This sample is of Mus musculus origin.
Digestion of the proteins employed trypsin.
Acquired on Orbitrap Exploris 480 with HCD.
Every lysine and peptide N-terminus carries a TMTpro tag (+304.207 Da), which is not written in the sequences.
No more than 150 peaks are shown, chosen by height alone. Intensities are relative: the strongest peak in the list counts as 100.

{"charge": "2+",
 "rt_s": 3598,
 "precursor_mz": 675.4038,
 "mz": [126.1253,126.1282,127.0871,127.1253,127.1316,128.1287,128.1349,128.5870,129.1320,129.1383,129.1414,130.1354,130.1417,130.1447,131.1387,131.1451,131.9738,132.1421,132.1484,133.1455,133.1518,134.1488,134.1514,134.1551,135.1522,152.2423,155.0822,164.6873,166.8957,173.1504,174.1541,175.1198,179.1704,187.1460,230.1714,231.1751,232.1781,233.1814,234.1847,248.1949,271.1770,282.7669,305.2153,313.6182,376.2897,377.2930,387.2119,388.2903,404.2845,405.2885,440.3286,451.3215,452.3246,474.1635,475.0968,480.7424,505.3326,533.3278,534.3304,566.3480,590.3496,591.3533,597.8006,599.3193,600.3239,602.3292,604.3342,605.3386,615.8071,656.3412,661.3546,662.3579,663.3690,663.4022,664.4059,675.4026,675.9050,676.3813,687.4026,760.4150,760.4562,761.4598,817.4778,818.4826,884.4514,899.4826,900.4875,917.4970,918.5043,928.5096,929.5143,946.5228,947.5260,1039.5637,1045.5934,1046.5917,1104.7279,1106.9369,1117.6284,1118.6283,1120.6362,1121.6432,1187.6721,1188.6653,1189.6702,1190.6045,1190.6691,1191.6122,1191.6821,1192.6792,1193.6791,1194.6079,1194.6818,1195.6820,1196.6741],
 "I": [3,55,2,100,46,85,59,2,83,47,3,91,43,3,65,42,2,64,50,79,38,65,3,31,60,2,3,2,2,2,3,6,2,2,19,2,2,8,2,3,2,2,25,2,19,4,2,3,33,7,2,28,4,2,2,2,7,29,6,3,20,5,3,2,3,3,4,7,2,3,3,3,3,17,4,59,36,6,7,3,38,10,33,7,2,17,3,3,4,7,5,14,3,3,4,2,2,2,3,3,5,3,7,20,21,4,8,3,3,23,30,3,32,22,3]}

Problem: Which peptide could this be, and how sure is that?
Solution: VEGPPDK (0.99)

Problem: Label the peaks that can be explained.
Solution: 126.1253 reporter ion, 126.1282 reporter ion, 127.0871 int(GP-CO), 127.1253 reporter ion, 127.1316 reporter ion, 128.1287 reporter ion, 128.1349 reporter ion, 129.1320 reporter ion, 129.1383 reporter ion, 129.1414 reporter ion, 130.1354 reporter ion, 130.1417 reporter ion, 130.1447 reporter ion, 131.1387 reporter ion, 131.1451 reporter ion, 132.1421 reporter ion, 132.1484 reporter ion, 133.1455 reporter ion, 133.1518 reporter ion, 134.1488 reporter ion, 134.1514 reporter ion, 134.1551 reporter ion, 135.1522 reporter ion, 155.0822 int(GP), 305.2153 whole tag, 376.2897 a1, 377.2930 a1 M+1, 404.2845 b1, 405.2885 b1 M+1, 451.3215 y1, 452.3246 y1 M+1, 505.3326 a2, 533.3278 b2, 534.3304 b2 M+1, 566.3480 y2, 590.3496 b3, 591.3533 b3 M+1, 663.4022 y3, 664.4059 y3 M+1, 675.4026 parent 2+, 675.9050 parent 2+ M+1, 687.4026 b4, 760.4562 y4, 761.4598 y4 M+1, 817.4778 y5, 818.4826 y5 M+1, 899.4826 b6, 900.4875 b6 M+1, 928.5096 y6-H2O, 929.5143 y6-H2O M+1, 946.5228 y6, 947.5260 y6 M+1

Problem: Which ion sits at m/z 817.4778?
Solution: What appears at m/z 817.4778 is y5, namely the last 5 residues (GPPDK), charge 1+.

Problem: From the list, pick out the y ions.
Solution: y1, y2, y3, y4, y5 and y6.